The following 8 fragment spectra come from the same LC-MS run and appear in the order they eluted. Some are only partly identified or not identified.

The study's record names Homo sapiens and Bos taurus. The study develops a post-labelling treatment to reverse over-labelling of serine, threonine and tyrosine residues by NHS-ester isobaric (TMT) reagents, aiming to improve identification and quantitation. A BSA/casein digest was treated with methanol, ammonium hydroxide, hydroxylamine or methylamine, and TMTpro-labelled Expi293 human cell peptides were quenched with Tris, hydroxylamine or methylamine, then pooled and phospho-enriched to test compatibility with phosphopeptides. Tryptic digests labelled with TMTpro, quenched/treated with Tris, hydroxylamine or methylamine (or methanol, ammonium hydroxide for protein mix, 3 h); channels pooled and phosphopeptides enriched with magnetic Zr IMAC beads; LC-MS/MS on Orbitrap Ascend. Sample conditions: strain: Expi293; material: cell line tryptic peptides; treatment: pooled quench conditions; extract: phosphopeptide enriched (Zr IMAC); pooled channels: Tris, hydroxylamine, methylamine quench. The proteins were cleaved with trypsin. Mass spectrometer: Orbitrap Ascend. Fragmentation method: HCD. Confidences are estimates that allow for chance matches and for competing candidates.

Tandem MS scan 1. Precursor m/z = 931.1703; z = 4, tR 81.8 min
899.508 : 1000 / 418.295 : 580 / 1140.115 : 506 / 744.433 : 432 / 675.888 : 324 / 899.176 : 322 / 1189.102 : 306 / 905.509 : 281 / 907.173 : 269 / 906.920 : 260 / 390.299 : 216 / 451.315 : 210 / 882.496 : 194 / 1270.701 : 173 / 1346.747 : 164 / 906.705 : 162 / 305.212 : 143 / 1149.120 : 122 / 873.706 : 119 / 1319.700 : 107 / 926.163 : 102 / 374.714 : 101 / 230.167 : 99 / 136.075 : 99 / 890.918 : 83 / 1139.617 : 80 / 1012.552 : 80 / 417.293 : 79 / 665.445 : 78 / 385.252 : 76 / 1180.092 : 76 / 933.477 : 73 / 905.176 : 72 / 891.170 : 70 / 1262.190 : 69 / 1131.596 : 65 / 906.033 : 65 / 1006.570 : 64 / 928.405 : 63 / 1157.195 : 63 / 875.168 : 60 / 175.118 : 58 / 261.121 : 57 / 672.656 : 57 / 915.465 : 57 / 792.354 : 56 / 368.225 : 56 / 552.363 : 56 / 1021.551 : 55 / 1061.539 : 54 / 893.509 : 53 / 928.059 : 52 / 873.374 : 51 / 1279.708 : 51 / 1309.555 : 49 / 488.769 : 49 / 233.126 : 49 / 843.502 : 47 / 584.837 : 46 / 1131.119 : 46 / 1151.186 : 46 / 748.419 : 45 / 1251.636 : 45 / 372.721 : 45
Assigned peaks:
- 175.118: y1+ +R
- 385.252: y3+ +PL
- 744.433: y6+ +PYV
- 372.721: y6++
- 843.502: y7+ +V
- 1006.570: y8+ +Y
- 748.419: b4+
- 374.714: b4++
- 488.769: b6++ +EV
- 906.033: b22+++
- 368.225: y3-NH3+
- 1309.555: b22-H3PO4++
- 136.075: imm(Y)
- 305.212: cleaved tag
Putative peptide: (+304.21)-ARTDEVPAGGSRS(+79.97)EAEDEDDEDYVPYVPLR
Confidence in the match: long shot
Close rivals: (+304.21)-ARTDEVPAGGS(+79.97)RSEAEDEDDEDYVPYVPLR [long shot]
Too few site-determining ions to place the modification firmly.

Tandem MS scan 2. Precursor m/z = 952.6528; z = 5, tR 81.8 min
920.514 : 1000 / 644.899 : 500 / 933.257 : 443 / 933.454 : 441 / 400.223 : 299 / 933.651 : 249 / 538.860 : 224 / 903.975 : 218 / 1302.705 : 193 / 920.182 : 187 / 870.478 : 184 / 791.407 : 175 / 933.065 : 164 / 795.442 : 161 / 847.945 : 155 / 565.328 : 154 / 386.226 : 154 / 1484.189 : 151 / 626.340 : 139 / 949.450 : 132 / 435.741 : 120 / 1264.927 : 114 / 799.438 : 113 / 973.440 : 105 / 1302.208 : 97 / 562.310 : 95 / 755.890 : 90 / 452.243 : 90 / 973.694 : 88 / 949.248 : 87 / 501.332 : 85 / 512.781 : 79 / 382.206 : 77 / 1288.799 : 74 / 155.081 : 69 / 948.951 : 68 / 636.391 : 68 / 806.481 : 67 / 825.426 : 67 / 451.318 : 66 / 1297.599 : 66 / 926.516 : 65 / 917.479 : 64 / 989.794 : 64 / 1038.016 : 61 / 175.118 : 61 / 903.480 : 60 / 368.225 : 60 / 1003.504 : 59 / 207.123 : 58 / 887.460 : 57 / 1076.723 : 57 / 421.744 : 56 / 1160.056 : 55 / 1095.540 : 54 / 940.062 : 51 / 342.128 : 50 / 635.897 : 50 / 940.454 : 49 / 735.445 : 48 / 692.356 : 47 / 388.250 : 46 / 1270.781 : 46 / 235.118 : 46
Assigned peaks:
- 175.118: y1+ +R
- 1076.723: y6+
- 538.860: y6++
- 1288.799: y8+ +PD
- 644.899: y8++
- 795.442: y11++ +GED
- 917.479: y13++ +ED
- 1003.504: y15++ +GD
- 452.243: b1+ +(+304.21)-M(+15.99)
- 565.328: b2+ +L
- 799.438: b4+ +PH
- 400.223: b4++
- 870.478: b5+ +A
- 435.741: b5++
- 512.781: b7++ +PG
- 562.310: b8++ +V
- 626.340: b9++ +Q
- 755.890: b11++ +MQ
- 791.407: b12++ +A
- 847.945: b13++ +I
- 1270.781: y8-H2O+
- 635.897: y8-H2O++
- 636.391: y8-NH3++
- 1038.016: y16-H3PO4++
- 1095.540: y17-H3PO4++
- 1160.056: y18-H3PO4++
- 1484.189: y24-H3PO4++
- 501.332: b2-CH4SO+
- 735.445: b4-CH4SO+
- 806.481: b5-CH4SO+
- 887.460: b14-H2O++
- 933.065: parent-H3PO4^5
- 949.248: parent-NH3^5
- 155.081: internal-PG
- 207.123: internal-PH-CO
- 235.118: internal-PH
- 342.128: internal-PED
- 382.206: internal-PGVQ
- 949.450: parent-NH3^5 M+1
Putative peptide: (+304.21)-M(+15.99)LPHAPGVQMQAIPEDAVHEDS(+79.97)GDEDGEDPDK(+304.21)RISIR
Confidence in the match: near certain
PTMs: a TMTpro tag on the N-terminus, oxidation on M1, phosphorylation on S22 and a TMTpro tag on K32 | Calculated mass: 4758.2552 Da | Explained intensity: 52% | Cleavages seen: 16 of 36

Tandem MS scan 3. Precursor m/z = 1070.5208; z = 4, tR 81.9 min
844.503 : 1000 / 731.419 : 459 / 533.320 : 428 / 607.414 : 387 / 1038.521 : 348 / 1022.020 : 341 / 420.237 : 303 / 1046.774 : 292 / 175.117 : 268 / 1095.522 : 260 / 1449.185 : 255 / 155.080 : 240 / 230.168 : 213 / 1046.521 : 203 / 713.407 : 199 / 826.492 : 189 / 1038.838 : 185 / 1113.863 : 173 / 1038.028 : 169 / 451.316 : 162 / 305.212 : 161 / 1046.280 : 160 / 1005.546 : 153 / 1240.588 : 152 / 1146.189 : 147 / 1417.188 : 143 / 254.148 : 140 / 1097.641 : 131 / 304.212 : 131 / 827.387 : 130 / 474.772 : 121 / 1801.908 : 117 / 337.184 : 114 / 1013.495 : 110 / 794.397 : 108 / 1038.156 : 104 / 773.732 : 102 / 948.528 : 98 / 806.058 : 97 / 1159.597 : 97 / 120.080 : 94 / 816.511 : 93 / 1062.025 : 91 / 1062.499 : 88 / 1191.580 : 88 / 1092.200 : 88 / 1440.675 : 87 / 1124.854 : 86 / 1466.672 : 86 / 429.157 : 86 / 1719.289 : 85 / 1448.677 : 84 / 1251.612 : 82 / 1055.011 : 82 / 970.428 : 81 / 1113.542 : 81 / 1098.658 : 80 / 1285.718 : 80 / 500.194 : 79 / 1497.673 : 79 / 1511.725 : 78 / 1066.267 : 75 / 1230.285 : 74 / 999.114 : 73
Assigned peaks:
- 175.117: y1+ +R
- 607.414: y2+ +K(+304.21)
- 304.212: y2++
- 948.528: y5+ +PED
- 474.772: y5++
- 1497.673: y23++
- 420.237: b1+ +(+304.21)-D
- 533.320: b2+ +L
- 731.419: b4+ +PT
- 844.503: b5+ +I
- 1097.641: b8+ +PGV
- 1285.718: b10+ +TS
- 1448.677: y23-H3PO4++
- 713.407: b4-H2O+
- 826.492: b5-H2O+
- 816.511: a5+
- 1066.267: parent-NH3++++
- 155.080: internal-PG
- 254.148: internal-PGV
- 429.157: internal-SDEP
- 305.212: cleaved tag
- 1449.185: y23-H3PO4++ M+1
Putative peptide: (+304.21)-DLPTIPGVTSPSSDEPPM(+15.99)EASQSHLRNS(+79.97)PEDK(+304.21)R
Confidence in the match: toss-up
Close rivals: (+304.21)-DLPTIPGVTSPS(+79.97)SDEPPM(+15.99)EASQSHLRNSPEDK(+304.21)R [long shot]; (+304.21)-DLPTIPGVTSPSS(+79.97)DEPPM(+15.99)EASQSHLRNSPEDK(+304.21)R [long shot]; (+304.21)-DLPTIPGVTSPSSDEPPM(+15.99)EASQS(+79.97)HLRNSPEDK(+304.21)R [long shot]
Too few site-determining ions to place the modification firmly.

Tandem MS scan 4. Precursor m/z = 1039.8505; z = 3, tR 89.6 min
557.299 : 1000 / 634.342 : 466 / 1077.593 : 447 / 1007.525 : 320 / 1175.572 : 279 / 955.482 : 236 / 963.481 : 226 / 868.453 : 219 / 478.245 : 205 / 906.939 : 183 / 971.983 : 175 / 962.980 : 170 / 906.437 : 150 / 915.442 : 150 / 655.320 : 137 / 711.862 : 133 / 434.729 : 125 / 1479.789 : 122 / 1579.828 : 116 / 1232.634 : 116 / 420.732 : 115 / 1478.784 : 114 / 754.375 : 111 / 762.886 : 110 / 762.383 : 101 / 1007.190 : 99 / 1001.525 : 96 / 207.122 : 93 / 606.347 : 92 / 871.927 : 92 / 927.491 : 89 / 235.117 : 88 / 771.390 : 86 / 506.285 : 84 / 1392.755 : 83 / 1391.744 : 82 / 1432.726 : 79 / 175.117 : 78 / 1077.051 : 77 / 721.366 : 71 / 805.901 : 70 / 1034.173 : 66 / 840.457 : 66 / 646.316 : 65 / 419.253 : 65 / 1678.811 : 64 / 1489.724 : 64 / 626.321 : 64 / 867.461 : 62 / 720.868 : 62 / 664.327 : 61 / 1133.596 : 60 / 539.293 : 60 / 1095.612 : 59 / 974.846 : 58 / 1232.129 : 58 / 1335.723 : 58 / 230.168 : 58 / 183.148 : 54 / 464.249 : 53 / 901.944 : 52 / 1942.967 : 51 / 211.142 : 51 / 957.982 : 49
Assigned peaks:
- 175.117: y1+ +R
- 557.299: y5+
- 1175.572: y10+
- 1489.724: y14+
- 419.253: b1+ +(+304.21)-N
- 506.285: b2+ +S
- 634.342: b3+ +Q
- 868.453: b5+ +PH
- 434.729: b5++
- 955.482: b6+ +S
- 478.245: b6++
- 664.327: b10++
- 720.868: b11++ +L
- 771.390: b12++ +T
- 871.927: b15++ +SGG
- 915.442: b16++ +S
- 1942.967: b17+ +L
- 971.983: b17++
- 1077.051: b19++ +PL
- 1133.596: b20++ +L
- 539.293: y5-H2O+
- 626.321: y6-H3PO4+
- 754.375: y7-H3PO4+
- 867.461: y8-H3PO4+
- 1077.593: y10-H3PO4+
- 1391.744: y14-H3PO4+
- 1478.784: y15-H3PO4+
- 1579.828: y16-H3PO4+
- 655.320: b10-H2O++
- 711.862: b11-H2O++
- 762.383: b12-H2O++
- 805.901: b13-H2O++
- 906.437: b16-H2O++
- 962.980: b17-H2O++
- 1232.129: b22-H3PO4++
- 606.347: a3+
- 840.457: a5+
- 927.491: a6+
- 1007.190: parent-H3PO4+++
- 1034.173: parent-NH3+++
- 183.148: internal-LP-CO
- 207.122: internal-PH-CO
- 211.142: internal-LP
- 235.117: internal-PH
- 721.366: b11++ M+1
- 762.886: b12-H2O++ M+1
- 906.939: b16-H2O++ M+1
- 963.481: b17-H2O++ M+1
- 1007.525: parent-H3PO4+++ M+1
- 1232.634: b22-H3PO4++ M+1
- 1392.755: y14-H3PO4+ M+1
- 1479.789: y15-H3PO4+ M+1
Putative peptide: (+304.21)-NSQPHSPTSSLTSGGSLPLLQS(+79.97)PPSTR
Confidence in the match: near certain
PTMs: a TMTpro tag on the N-terminus and phosphorylation on S22 | Calculated mass: 3116.5464 Da | Explained intensity: 90% | Cleavages seen: 16 of 26

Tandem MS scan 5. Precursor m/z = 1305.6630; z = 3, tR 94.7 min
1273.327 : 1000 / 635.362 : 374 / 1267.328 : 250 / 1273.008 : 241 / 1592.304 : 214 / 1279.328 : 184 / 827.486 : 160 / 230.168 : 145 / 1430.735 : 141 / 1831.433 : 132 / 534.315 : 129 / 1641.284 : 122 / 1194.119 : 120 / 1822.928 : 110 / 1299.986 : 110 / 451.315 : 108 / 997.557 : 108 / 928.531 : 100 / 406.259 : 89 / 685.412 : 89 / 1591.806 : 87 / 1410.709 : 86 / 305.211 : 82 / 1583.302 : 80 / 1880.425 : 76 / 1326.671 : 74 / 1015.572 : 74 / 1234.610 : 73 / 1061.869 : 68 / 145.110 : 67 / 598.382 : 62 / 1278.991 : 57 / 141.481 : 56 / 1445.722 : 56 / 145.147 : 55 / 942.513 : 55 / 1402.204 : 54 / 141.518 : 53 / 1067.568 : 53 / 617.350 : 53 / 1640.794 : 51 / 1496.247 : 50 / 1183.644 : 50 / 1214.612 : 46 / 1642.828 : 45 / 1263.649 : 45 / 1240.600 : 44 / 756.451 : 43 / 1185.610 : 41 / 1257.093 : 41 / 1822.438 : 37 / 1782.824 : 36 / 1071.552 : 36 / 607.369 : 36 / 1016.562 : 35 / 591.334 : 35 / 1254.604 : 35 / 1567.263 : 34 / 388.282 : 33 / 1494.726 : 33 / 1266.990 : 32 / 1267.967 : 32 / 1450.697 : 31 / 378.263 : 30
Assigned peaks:
- 451.315: y1+ +K(+304.21)
- 598.382: y2+ +F
- 685.412: y3+ +S
- 756.451: y4+ +A
- 827.486: y5+ +A
- 942.513: y6+ +D
- 1071.552: y7+ +E
- 1234.610: y8+ +Y
- 1430.735: y10+ +PV
- 1450.697: y23++
- 1640.794: y27++
- 406.259: b1+ +(+304.21)-T
- 534.315: b2+ +Q
- 635.362: b3+ +T
- 928.531: b6+ +PPV
- 1015.572: b7+ +S
- 1183.644: b9+ +PA
- 1067.568: b17++
- 1591.806: y27-H3PO4++
- 617.350: b3-H2O+
- 997.557: b7-H2O+
- 1194.119: b20-H3PO4++
- 378.263: a1+
- 607.369: a3+
- 1299.986: parent-NH3+++
- 305.211: cleaved tag
- 1592.304: y27-H3PO4++ M+1
- 1641.284: y27++ M+1
Putative peptide: (+304.21)-TQTPPVSPAPQPTEERLPSS(+79.97)PVYEDAASFK(+304.21)
Confidence in the match: very likely
Close rivals: (+304.21)-TQTPPVSPAPQPTEERLPS(+79.97)SPVYEDAASFK(+304.21) [long shot]
Too few site-determining ions to place the modification firmly.
PTMs: a TMTpro tag on the N-terminus, phosphorylation on S20 and a TMTpro tag on K30 | Calculated mass: 3913.9636 Da | Explained intensity: 43% | Cleavages seen: 16 of 29

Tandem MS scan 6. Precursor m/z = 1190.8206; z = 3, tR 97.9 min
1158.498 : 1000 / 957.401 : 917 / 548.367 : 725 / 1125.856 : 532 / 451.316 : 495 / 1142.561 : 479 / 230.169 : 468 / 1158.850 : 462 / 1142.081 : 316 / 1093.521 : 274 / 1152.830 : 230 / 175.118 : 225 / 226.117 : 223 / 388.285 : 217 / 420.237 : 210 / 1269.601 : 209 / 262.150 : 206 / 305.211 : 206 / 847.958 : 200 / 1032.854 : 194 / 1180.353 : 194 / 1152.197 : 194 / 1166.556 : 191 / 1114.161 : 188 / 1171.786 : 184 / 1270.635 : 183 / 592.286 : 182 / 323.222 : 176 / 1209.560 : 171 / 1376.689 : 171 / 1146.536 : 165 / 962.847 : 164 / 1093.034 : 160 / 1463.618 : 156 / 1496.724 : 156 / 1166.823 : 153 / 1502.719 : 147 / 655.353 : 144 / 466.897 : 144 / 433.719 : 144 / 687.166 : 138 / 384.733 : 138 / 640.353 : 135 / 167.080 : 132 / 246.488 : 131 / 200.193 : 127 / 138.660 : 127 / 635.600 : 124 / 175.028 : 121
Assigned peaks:
- 451.316: y1+ +K(+304.21)
- 548.367: y2+ +P
- 433.719: y4++ +HT(+79.97)
- 420.237: b1+ +(+304.21)-D
- 592.286: b3+ +GD
- 957.401: b6+ +SYD
- 384.733: y4-H3PO4++
- 305.211: cleaved tag
Putative peptide: (+304.21)-DGDSYDPY(+79.97)DFSDTEEEMPQVHT(+79.97)PK(+304.21)
Confidence in the match: toss-up
Close rivals: (+304.21)-DGDSYDPYDFS(+79.97)DTEEEMPQVHT(+79.97)PK(+304.21) [long shot]; (+304.21)-DGDSYDPYDFSDT(+79.97)EEEMPQVHT(+79.97)PK(+304.21) [long shot]
Too few site-determining ions to place the modification firmly.

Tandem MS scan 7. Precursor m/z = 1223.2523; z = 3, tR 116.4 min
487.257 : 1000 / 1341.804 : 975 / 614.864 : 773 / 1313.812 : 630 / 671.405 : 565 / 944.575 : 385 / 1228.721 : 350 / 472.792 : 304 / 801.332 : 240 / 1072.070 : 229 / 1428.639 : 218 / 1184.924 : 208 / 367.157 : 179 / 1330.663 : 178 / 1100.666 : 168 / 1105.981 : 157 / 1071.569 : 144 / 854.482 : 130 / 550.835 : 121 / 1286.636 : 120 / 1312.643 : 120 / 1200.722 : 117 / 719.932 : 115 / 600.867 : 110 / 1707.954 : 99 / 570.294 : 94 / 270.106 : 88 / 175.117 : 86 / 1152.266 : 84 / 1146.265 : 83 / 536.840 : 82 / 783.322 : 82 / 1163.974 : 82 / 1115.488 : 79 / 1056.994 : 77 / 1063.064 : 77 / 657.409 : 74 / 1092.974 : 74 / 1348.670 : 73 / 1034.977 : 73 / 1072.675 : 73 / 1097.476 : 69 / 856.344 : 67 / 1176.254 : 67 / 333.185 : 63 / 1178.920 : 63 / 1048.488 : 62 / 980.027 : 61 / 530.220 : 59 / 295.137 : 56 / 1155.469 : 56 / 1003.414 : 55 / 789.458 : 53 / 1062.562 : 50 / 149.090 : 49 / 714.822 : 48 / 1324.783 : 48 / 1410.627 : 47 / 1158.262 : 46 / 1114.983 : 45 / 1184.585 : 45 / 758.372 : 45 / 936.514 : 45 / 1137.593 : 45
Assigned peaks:
- 175.117: y1+ +R
- 333.185: y3+ +GT
- 487.257: y5+ +PG
- 856.344: y8+ +STT(+79.97)
- 1003.414: y9+ +F
- 1428.639: y14+
- 714.822: y14++
- 1163.974: y22++
- 944.575: b6+
- 472.792: b6++
- 1100.666: b8+ +GV
- 550.835: b8++
- 1228.721: b9+ +Q
- 614.864: b9++
- 1341.804: b10+ +L
- 671.405: b10++
- 719.932: b11++ +P
- 1707.954: b14+ +PGD
- 854.482: b14++
- 570.294: y6-H3PO4+
- 758.372: y8-H3PO4+
- 1330.663: y14-H3PO4+
- 1410.627: y14-H2O+
- 1114.983: y22-H3PO4++
- 1155.469: y22-NH3++
- 1324.783: b10-NH3+
- 1071.569: b18-H3PO4++
- 1072.675: a8+
- 1200.722: a9+
- 1313.812: a10+
- 270.106: internal-PGD
- 367.157: internal-PPGD
- 530.220: internal-PPGDY
- 1072.070: b18-H3PO4++ M+1
- 1115.488: y22-H3PO4++ M+1
Putative peptide: (+304.21)-RVVLGDGVQLPPGDYSTT(+79.97)PGGTLFSTT(+79.97)PGGTR
Confidence in the match: likely
Close rivals: (+304.21)-RVVLGDGVQLPPGDYS(+79.97)TTPGGTLFSTT(+79.97)PGGTR [long shot]
Too few site-determining ions to place the modification firmly.

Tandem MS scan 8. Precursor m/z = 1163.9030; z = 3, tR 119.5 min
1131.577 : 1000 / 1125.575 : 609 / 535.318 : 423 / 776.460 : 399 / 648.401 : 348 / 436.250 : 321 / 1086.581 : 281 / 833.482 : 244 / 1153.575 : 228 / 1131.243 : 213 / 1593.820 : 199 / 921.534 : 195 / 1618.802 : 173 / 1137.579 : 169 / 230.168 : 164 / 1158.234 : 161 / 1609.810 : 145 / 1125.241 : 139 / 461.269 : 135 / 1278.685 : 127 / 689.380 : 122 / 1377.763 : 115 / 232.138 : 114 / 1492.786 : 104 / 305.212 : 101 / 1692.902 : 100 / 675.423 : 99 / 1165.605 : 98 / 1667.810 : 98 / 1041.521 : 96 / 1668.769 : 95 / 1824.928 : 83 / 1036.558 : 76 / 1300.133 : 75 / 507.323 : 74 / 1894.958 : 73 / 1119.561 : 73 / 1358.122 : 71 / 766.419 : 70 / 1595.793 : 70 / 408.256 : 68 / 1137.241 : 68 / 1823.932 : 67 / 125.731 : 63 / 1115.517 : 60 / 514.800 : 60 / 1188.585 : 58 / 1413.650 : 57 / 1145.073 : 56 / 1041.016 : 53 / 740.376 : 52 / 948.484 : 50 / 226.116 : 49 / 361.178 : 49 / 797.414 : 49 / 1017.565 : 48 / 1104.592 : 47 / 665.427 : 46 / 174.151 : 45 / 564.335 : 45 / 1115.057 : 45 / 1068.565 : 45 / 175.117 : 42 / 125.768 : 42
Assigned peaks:
- 175.117: y1+ +R
- 232.138: y2+ +G
- 361.178: y3+ +E
- 921.534: y5+ +QK(+304.21)
- 461.269: y5++
- 1036.558: y6+ +D
- 1165.605: y7+ +E
- 1278.685: y8+ +L
- 1377.763: y9+ +V
- 689.380: y9++
- 1492.786: y10+ +D
- 1593.820: y11+ +T
- 797.414: y11++
- 1692.902: y12+ +V
- 1823.932: y13+ +M
- 1894.958: y14+ +A
- 1041.016: y16++ +GE
- 1153.575: y18++ +PQ
- 436.250: b1+ +(+304.21)-M
- 535.318: b2+ +V
- 648.401: b3+ +I
- 776.460: b4+ +Q
- 833.482: b5+ +G
- 1017.565: b7+ +PS
- 1145.073: y18-NH3++
- 1086.581: b8-H3PO4+
- 408.256: a1+
- 507.323: a2+
- 1131.243: parent-H3PO4+++
- 1158.234: parent-NH3+++
- 226.116: internal-PQ
- 305.212: cleaved tag
- 1041.521: y16++ M+1
- 1824.928: y13+ M+1
Putative peptide: (+304.21)-MVIQGPSS(+79.97)PQGEAMVTDVLEDQK(+304.21)EGR
Confidence in the match: near certain
PTMs: a TMTpro tag on the N-terminus, phosphorylation on S8 and a TMTpro tag on K23 | Calculated mass: 3488.7178 Da | Explained intensity: 56% | Cleavages seen: 21 of 25